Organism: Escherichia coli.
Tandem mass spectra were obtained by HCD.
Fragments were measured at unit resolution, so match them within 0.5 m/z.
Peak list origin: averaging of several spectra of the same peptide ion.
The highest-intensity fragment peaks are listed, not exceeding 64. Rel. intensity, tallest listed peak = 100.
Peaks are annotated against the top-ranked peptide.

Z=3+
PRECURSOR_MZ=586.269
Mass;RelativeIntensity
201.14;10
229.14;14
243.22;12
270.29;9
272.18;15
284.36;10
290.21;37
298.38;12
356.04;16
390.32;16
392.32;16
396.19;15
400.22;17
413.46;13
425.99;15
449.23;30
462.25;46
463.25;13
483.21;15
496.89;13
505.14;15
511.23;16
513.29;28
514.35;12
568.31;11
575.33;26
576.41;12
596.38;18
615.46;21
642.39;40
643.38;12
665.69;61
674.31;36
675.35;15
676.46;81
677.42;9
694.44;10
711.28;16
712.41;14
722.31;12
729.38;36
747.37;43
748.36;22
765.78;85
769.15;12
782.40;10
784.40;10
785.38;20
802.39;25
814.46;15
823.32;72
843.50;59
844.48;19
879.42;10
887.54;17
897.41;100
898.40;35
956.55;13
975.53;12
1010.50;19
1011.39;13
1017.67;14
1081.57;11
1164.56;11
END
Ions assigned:
- 272.18: y2-18
- 290.21: y2
- 449.23: b9^2+
- 462.25: y4
- 463.25: y4 isotope
- 483.21: b5
- 496.89: b10-18^2+
- 568.31: a6
- 575.33: y5
- 576.41: y5 isotope
- 596.38: b6
- 676.46: y6
- 677.42: y6 isotope
- 711.28: b7
- 729.38: y7-18
- 747.37: y7
- 748.36: y7 isotope
- 782.40: b8
- 843.50: y16^2+
- 879.42: b9-18
- 897.41: b9
- 898.40: b9 isotope
- 975.53: y9
- 1010.50: b10
- 1011.39: b10 isotope
- 1081.57: b11
- 1164.56: b12-18
Best hit: AGHC(+57.02)GIDADIATLGDDR, probability 99%
Chemical formula: C70H113N23O28S
Calculated monoisotopic mass: 1755.7846 Da
Protein match: Phosphoribosylformylglycinamidine synthase (purL, P15254)
Taxon: Escherichia coli
Residues whose order the peaks leave open: G2-G5, G14-D15, D16-R17